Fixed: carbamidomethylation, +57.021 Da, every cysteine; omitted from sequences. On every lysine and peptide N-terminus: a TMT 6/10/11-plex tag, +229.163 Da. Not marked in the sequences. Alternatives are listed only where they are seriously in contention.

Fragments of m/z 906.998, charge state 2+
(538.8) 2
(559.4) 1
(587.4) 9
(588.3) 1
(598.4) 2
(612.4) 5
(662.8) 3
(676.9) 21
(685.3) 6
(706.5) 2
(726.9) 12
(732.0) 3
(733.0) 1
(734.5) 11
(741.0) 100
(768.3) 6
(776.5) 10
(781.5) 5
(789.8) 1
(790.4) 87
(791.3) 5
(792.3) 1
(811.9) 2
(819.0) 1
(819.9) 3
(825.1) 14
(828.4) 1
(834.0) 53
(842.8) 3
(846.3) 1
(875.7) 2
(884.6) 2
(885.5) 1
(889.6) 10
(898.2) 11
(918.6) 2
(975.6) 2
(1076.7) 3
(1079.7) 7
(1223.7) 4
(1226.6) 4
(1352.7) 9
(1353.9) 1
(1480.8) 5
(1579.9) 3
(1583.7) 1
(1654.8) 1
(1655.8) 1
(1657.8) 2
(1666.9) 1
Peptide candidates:
#1 KFPSGTFEQVSQ, secure, 99%
Molecular formula: C77[13C]8H131N17[15N]2O24 | Share of listed intensity explained: 78% | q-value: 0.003 | Observed mass: 1811.981 Da | Cleavage: one end was not made by the enzyme | Order not fixed by the main ion series: P3-S4
What each peak is: a1 = 559.4; b1 = 587.4; b1 M+1 = 588.3; b7(2+) = 612.4; b8(2+) = 676.9; a2 = 706.5; b2 = 734.5; b9(2+) = 741.0; b10(2+) = 790.4; b11-18(2+) = 825.1; b11(2+) = 834.0; p-18(2+) = 898.2; b4 = 918.6; b5 = 975.6; b6 = 1076.7; b7 = 1223.7; y11 = 1226.6; b8 = 1352.7; b8 M+1 = 1353.9; b9 = 1480.8; b10 = 1579.9; b11 = 1666.9

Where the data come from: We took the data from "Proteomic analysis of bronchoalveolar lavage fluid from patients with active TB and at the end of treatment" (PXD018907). Sample: Homo sapiens. BALF supernatant filtered, concentrated, albumin/IgG depleted, acetone precipitated, FASP trypsin digestion, TMT 10-plex labelling, pooled, C18 StageTip high-pH fractionation (10 fractions); nanoLC C18, Orbitrap Fusion Lumos, positive DDA SPS-MS3. Recorded for this sample: material: bronchoalveolar lavage fluid supernatant; mixed groups: active TB pretreatment and end of treatment in one TMT set; extract: albumin and IgG depleted, C18 StageTip fractionated peptides; fraction: fraction 6. Peptides were generated by digestion with trypsin. Instrument used: Orbitrap Fusion Lumos. Fragmentation used: CID. The fragment scans are low resolution (about ±0.5 m/z).